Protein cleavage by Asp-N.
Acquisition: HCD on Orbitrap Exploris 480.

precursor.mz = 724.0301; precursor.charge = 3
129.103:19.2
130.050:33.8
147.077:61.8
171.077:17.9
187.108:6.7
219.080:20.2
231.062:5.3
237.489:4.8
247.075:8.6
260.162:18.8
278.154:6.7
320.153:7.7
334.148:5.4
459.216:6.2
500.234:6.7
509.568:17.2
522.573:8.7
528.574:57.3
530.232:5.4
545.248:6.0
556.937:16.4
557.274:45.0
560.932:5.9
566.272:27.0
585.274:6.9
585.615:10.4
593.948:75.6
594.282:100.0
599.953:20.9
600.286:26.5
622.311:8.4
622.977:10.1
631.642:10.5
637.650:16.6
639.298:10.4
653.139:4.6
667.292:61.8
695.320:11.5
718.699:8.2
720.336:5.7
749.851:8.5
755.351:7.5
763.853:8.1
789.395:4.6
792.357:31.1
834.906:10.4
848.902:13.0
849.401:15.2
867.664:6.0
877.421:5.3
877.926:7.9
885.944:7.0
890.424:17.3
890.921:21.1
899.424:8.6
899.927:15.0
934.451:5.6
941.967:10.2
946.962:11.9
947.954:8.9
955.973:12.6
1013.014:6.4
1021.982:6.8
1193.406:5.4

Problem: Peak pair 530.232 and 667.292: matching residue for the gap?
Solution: The spacing comes out at 137.060. That corresponds to histidine (H), residue mass 137.059.

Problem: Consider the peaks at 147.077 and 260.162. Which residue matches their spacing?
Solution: Gap: 113.085 | Match: leucine or isoleucine (L/I) | Residue mass: 113.084

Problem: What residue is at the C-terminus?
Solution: Glutamine, i.e. Q.

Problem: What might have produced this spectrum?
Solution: DSGRNHPPNNVNSHGITLLQ (confidence 0.99)

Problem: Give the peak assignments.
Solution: 130.050 [y1-NH3]; 147.077 [y1]; 260.162 [y2]; 334.148 [b6(2+)]; 530.232 [b5]; 545.248 [b10(2+)]; 639.298 [a6]; 667.292 [b6]; 695.320 [b13(2+)]; 763.853 [b14(2+)]; 792.357 [b15(2+)]; 848.902 [b16(2+)]; 849.401 [b16(2+) M+1]; 890.424 [b17-H2O(2+)]; 890.921 [b17-NH3(2+)]; 899.424 [b17(2+)]; 899.927 [b17(2+) M+1]; 946.962 [b18-H2O(2+)]; 955.973 [b18(2+)]